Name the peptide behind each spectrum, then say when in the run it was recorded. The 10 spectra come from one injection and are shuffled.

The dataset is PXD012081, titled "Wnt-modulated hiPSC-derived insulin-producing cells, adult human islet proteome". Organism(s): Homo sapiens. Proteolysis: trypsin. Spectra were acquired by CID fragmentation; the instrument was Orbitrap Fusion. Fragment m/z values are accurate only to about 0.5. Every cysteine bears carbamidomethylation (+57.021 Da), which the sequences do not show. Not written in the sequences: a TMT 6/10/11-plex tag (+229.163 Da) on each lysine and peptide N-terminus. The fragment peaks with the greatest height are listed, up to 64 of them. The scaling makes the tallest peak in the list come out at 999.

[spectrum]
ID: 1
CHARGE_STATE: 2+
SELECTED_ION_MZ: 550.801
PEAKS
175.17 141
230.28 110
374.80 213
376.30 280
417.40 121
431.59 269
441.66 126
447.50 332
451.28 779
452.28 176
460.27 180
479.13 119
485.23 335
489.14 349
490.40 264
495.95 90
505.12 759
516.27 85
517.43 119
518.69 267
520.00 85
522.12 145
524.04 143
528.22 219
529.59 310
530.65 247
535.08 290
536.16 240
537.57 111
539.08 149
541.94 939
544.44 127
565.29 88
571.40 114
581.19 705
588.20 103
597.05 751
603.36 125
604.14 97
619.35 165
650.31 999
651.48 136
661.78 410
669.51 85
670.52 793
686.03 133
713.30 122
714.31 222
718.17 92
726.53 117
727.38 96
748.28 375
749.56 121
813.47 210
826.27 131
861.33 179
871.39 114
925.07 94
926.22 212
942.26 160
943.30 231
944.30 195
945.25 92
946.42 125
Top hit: ASFDYLR, probability 95%
Marked peaks: 175.17 = y1 | 451.28 = y3 | 713.30 = y5 | 535.08 = b3 | 650.31 = b4 | 813.47 = b5 | 926.22 = b6 | 541.94 = p-H2O²⁺ | 452.28 = y3 isotope | 651.48 = b4 isotope
RT: 50.5 min

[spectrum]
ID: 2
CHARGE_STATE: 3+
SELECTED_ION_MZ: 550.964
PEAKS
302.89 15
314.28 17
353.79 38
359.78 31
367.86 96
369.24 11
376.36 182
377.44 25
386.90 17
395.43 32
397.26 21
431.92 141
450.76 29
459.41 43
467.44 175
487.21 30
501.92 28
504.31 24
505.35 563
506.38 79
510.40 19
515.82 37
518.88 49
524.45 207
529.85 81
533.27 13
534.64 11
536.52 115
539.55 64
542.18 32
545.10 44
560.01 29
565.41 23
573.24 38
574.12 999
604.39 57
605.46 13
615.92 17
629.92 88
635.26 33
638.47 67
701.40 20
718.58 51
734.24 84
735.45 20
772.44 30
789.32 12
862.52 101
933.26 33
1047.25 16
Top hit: EM(+15.99)EVQANVEK, probability 99%
Marked peaks: 376.36 = y1 | 505.35 = y2 | 604.39 = y3 | 718.58 = y4 | 359.78 = y4²⁺ | 395.43 = y5²⁺ | 459.41 = y6²⁺ | 635.26 = b3 | 734.24 = b4 | 367.86 = b4²⁺ | 862.52 = b5 | 431.92 = b5²⁺ | 467.44 = b6²⁺ | 524.45 = b7²⁺ | 574.12 = b8²⁺ | 772.44 = y5-NH3 | 545.10 = p-H2O³⁺ | 377.44 = y1 isotope | 605.46 = y3 isotope
RT: 29.0 min

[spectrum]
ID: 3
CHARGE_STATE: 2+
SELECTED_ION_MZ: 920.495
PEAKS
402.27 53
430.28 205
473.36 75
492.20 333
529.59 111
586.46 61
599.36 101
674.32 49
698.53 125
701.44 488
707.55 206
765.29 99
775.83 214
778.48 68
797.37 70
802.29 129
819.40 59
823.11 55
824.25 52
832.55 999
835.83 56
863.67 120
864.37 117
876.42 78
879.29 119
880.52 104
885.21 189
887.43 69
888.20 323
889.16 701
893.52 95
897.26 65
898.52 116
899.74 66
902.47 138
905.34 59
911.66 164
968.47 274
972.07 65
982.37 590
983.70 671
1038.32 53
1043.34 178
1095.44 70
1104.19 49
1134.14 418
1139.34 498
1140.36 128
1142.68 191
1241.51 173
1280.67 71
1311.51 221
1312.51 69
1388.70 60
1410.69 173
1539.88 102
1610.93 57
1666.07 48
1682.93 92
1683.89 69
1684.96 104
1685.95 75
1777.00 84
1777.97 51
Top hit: AEVGDTIQVVFYNR, probability 99%
Marked peaks: 599.36 = y4 | 698.53 = y5 | 797.37 = y6 | 1038.32 = y8 | 1139.34 = y9 | 1311.51 = y11 | 1410.69 = y12 | 1539.88 = y13 | 430.28 = b2 | 586.46 = b4 | 701.44 = b5 | 802.29 = b6 | 1043.34 = b8 | 1142.68 = b9 | 1241.51 = b10 | 1388.70 = b11 | 897.26 = b7-H2O | 402.27 = a2 | 887.43 = a7 | 911.66 = p-H2O²⁺ | 1140.36 = y9 isotope | 1312.51 = y11 isotope
RT: 129.3 min

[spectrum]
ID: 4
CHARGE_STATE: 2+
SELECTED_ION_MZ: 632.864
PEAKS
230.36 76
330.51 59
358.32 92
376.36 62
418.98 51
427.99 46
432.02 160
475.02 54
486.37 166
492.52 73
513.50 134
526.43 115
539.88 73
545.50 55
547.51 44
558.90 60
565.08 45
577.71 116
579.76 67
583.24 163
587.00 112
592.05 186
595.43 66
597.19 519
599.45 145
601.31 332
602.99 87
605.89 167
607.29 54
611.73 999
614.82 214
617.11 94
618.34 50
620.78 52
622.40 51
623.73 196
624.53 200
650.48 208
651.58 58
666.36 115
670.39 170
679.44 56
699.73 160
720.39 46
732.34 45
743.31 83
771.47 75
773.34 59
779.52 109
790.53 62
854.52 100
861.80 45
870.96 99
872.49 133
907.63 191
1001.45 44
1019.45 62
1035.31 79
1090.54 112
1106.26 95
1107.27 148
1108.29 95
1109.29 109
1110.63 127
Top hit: QQIATTFAR, probability 99%
Marked peaks: 595.43 = y5 | 666.36 = y6 | 779.52 = y7 | 907.63 = y8 | 358.32 = b1 | 486.37 = b2 | 599.45 = b3 | 670.39 = b4 | 771.47 = b5 | 872.49 = b6 | 1019.45 = b7 | 1090.54 = b8 | 854.52 = b6-H2O | 1001.45 = b7-H2O | 623.73 = p-H2O²⁺
RT: 33.9 min

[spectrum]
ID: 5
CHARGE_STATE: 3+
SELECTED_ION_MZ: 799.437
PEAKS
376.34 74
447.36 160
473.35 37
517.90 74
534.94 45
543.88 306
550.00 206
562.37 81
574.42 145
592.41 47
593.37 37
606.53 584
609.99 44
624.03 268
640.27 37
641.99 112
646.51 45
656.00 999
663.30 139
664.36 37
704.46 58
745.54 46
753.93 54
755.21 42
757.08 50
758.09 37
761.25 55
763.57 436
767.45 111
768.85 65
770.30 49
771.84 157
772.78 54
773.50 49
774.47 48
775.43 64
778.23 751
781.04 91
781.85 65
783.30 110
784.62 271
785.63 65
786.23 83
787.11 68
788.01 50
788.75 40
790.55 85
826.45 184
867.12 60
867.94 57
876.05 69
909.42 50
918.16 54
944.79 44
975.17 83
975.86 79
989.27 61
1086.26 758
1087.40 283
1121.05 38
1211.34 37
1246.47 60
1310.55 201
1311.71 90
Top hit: RM(+15.99)LPPEELVPYYTDAK, probability 99%
Marked peaks: 376.34 = y1 | 447.36 = y2 | 562.37 = y3 | 663.30 = y4 | 826.45 = y5 | 1086.26 = y7 | 543.88 = y7²⁺ | 876.05 = y13²⁺ | 550.00 = b7²⁺ | 606.53 = b8²⁺ | 1310.55 = b9 | 656.00 = b9²⁺ | 704.46 = b10²⁺ | 786.23 = b11²⁺ | 918.16 = b13²⁺ | 664.36 = y4 isotope | 1087.40 = y7 isotope | 1311.71 = b9 isotope
RT: 101.7 min

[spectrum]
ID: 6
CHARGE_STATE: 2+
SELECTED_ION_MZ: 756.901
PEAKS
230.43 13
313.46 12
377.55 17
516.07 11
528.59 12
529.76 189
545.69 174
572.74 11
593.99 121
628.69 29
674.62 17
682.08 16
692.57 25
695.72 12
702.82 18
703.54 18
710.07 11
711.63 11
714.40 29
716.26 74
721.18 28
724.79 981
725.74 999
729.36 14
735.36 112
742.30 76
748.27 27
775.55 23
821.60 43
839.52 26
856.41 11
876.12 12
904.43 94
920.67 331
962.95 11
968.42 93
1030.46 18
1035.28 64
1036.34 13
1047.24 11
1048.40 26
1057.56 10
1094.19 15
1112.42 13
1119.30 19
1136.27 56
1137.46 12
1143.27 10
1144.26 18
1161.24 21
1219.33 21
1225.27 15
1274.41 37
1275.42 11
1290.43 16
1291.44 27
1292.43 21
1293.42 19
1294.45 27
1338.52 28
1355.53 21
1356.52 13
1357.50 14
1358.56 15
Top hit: M(+15.99)TDVFEGSIIR, probability 99%
Marked peaks: 545.69 = y5 | 920.67 = y8 | 692.57 = b4 | 839.52 = b5 | 968.42 = b6 | 1338.52 = b10
RT: 82.8 min

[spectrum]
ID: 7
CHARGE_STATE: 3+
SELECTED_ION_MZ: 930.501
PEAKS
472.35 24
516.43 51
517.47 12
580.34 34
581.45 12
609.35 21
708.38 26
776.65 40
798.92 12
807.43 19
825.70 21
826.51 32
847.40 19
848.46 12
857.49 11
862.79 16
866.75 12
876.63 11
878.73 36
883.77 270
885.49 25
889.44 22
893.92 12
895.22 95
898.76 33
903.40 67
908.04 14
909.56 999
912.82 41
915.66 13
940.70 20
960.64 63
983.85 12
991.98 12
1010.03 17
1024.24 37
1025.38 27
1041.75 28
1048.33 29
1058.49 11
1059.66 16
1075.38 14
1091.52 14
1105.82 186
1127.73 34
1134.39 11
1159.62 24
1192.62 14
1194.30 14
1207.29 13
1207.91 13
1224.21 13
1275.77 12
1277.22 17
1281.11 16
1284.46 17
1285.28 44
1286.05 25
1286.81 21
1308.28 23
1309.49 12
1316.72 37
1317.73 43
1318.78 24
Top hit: LEHVVEEEKVDISEDGM(+15.99)K, probability 99%
Marked peaks: 580.34 = y3 | 1041.75 = y14²⁺ | 1159.62 = y16²⁺ | 472.35 = b2 | 609.35 = b3 | 708.38 = b4 | 776.65 = b9²⁺ | 883.77 = b11²⁺ | 1048.33 = b14²⁺ | 1105.82 = b15²⁺ | 581.45 = y3 isotope
RT: 99.5 min

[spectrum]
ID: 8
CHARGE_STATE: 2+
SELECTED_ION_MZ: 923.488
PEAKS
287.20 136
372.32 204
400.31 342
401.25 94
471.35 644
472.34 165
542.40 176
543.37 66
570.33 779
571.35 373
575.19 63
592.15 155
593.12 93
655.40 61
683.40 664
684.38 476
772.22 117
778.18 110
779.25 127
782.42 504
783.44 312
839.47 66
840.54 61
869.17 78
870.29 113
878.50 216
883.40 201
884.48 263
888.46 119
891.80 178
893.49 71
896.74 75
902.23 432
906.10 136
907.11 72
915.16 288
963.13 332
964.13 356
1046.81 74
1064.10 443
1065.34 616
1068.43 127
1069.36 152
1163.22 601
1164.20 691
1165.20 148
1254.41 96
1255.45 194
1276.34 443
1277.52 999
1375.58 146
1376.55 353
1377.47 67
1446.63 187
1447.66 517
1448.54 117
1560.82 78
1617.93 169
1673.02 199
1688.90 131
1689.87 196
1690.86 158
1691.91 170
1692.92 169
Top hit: GIAVIVTGQGEQCER, probability 99%
Marked peaks: 592.15 = y4 | 778.18 = y6 | 906.10 = y7 | 963.13 = y8 | 1064.10 = y9 | 1163.22 = y10 | 1276.34 = y11 | 1375.58 = y12 | 1446.63 = y13 | 287.20 = b1 | 400.31 = b2 | 471.35 = b3 | 570.33 = b4 | 683.40 = b5 | 782.42 = b6 | 883.40 = b7 | 1068.43 = b9 | 1254.41 = b11 | 575.19 = y4-NH3 | 372.32 = a2 | 542.40 = a4 | 655.40 = a5 | 915.16 = p-NH3²⁺ | 401.25 = b2 isotope | 472.34 = b3 isotope | 571.35 = b4 isotope | 783.44 = b6 isotope | 907.11 = y7 isotope
RT: 61.6 min

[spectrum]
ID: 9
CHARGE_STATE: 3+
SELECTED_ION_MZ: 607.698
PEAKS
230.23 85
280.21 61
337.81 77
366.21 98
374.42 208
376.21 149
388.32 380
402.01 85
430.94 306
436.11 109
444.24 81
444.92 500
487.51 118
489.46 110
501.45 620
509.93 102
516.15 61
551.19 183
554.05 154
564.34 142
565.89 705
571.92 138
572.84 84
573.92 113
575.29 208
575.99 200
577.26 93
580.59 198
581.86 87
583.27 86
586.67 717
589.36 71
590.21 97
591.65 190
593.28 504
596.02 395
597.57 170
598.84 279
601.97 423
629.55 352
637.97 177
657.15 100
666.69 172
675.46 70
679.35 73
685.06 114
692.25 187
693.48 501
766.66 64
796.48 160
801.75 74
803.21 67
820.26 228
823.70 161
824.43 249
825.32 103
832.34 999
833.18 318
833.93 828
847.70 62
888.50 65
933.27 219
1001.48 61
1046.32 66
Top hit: KSTILQQQFNR, probability 99%
Marked peaks: 436.11 = y3 | 564.34 = y4 | 692.25 = y5 | 820.26 = y6 | 933.27 = y7 | 1046.32 = y8 | 388.32 = b3²⁺ | 888.50 = b4 | 444.92 = b4²⁺ | 1001.48 = b5 | 501.45 = b5²⁺ | 629.55 = b7²⁺ | 693.48 = b8²⁺ | 766.66 = b9²⁺ | 803.21 = y6-NH3 | 601.97 = p-H2O³⁺
RT: 44.7 min

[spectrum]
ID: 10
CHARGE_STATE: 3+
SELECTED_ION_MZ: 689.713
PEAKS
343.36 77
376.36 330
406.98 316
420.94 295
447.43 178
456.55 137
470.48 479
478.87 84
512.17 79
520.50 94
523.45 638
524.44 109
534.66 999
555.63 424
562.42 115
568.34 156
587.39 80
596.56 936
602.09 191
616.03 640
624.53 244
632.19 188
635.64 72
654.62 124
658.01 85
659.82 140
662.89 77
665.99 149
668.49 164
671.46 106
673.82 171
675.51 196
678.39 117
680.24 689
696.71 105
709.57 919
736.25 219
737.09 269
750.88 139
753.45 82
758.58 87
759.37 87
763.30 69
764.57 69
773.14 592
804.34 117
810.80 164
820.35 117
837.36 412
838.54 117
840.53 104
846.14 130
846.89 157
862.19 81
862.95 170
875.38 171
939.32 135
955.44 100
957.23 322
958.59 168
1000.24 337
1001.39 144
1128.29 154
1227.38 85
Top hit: ATGHPFVQYQWFK, probability 99%
Marked peaks: 376.36 = y1 | 523.45 = y2 | 709.57 = y3 | 837.36 = y4 | 596.56 = b4 | 840.53 = b6 | 420.94 = b6²⁺ | 470.48 = b7²⁺ | 534.66 = b8²⁺ | 616.03 = b9²⁺ | 680.24 = b10²⁺ | 773.14 = b11²⁺ | 846.89 = b12²⁺ | 675.51 = b5-H2O | 524.44 = y2 isotope | 838.54 = y4 isotope
RT: 106.6 min